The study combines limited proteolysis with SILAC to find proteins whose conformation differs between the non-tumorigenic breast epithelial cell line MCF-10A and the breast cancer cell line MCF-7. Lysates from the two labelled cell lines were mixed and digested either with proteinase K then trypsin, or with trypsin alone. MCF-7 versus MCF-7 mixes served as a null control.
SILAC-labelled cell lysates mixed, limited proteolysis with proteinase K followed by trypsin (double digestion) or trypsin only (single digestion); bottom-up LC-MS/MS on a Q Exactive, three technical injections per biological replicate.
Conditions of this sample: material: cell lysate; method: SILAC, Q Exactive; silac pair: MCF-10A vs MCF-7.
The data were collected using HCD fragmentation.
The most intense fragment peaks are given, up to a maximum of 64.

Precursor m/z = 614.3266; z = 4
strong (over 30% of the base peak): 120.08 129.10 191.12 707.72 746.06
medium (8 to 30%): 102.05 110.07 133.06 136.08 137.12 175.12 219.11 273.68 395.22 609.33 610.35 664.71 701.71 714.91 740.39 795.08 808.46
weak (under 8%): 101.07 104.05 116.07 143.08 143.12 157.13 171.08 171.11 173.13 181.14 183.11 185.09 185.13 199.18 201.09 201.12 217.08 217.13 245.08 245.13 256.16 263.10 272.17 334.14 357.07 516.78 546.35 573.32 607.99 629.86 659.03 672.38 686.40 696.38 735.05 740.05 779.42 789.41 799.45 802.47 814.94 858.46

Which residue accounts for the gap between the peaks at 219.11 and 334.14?
They sit 115.03 apart, and that matches aspartate (D) (residue mass 115.03).

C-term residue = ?
R = arginine.

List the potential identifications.
AFDEYGRPFLIIKDQDRKSR
Probability correct: 99%

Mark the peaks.
y1 +R at 175.12, y4 +RKS at 546.35, y4(2+) at 273.68, y6(2+) +QD at 395.22, y8(2+) +KD at 516.78, y9(2+) +I at 573.32, y10(2+) +I at 629.86, y11(2+) +L at 686.40, y13(2+) +PF at 808.46, y15(3+) +GR at 610.35, y16(3+) +Y at 664.71, y17(3+) +E at 707.72, y18(3+) +D at 746.06, y19(3+) +F at 795.08, b2 +AF at 219.11, b3 +D at 334.14, y13-H2O(2+) at 799.45, a2 at 191.12, internal DE-CO at 217.08, internal DE at 245.08, internal FD at 263.10, Imm-Q at 101.07, Imm-E at 102.05, Imm-F at 120.08, Imm-Y at 136.08

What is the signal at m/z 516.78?
m/z 516.78, ion y8(2+), the last 8 residues (KDQDRKSR), charge 2+.